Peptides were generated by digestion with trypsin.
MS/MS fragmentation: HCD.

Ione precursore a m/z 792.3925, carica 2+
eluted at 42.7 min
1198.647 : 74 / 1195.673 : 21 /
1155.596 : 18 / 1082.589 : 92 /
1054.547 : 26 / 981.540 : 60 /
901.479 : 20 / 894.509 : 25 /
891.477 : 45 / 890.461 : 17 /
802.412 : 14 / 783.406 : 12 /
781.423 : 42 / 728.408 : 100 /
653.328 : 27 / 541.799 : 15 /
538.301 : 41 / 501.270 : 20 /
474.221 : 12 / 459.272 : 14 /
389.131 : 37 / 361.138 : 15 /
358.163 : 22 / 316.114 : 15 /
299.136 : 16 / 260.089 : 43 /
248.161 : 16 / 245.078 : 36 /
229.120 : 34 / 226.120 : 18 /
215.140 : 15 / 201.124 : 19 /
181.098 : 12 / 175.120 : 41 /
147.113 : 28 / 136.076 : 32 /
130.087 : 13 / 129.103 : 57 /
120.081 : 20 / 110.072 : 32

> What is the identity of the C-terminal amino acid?
That is lysine (K).

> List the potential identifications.
LDEATYGSADSLITK
How sure: very high
Could also be: none

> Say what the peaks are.
147.113 (y1+), 248.161 (y2+), 891.477 (y9+), 1054.547 (y10+), 1155.596 (y11+), 229.120 (b2+), 358.163 (b3+), 129.103 (y1-H2O+), 130.087 (y1-NH3+), 201.124 (a2+), 316.114 (int DEA), 361.138 (int SADS), 136.076 (immonium Y)
Looks chimeric with: SGDELTSLKDYVTR (2+), giving 175.120 (y1+), 260.089 (b3+), 389.131 (b4+), 538.301 (y4+), 653.328 (y5+), 781.423 (y6+), 894.509 (y7+), 981.540 (y8+), 1082.589 (y9+), 1195.673 (y10+)